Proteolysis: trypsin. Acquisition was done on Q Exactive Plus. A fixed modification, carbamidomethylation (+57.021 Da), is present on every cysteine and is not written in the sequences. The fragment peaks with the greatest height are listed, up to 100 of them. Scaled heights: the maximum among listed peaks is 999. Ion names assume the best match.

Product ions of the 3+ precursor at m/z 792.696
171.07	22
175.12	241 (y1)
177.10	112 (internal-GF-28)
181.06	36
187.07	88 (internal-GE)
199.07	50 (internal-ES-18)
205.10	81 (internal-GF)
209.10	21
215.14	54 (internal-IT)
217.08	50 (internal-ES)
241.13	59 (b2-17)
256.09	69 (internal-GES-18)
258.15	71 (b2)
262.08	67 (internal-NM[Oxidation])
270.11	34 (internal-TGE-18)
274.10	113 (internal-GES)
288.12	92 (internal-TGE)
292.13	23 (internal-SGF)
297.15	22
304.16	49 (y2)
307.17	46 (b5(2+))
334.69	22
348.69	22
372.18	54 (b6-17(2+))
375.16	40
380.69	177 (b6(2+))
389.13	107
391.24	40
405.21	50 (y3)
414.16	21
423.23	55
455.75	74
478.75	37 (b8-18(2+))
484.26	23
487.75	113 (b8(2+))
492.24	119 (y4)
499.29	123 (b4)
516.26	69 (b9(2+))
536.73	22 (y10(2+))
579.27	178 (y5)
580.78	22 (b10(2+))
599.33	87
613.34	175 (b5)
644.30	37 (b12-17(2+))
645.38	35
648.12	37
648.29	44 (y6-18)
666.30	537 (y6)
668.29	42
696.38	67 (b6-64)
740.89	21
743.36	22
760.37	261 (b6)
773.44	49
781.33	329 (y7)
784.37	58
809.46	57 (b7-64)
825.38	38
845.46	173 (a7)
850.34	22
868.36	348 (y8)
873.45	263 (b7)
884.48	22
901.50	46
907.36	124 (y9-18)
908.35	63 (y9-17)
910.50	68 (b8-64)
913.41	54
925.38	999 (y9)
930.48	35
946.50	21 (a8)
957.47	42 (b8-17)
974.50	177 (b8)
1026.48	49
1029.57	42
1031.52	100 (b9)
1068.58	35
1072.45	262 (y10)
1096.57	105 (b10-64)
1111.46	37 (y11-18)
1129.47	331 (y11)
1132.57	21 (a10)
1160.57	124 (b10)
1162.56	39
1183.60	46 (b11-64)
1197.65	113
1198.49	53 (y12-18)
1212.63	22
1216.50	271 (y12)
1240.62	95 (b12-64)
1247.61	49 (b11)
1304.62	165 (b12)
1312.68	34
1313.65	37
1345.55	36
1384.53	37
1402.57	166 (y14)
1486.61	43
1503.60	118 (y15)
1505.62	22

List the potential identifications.
TRLQNM[Oxidation]ITGESGFGSDSSSTER, very strong, 99%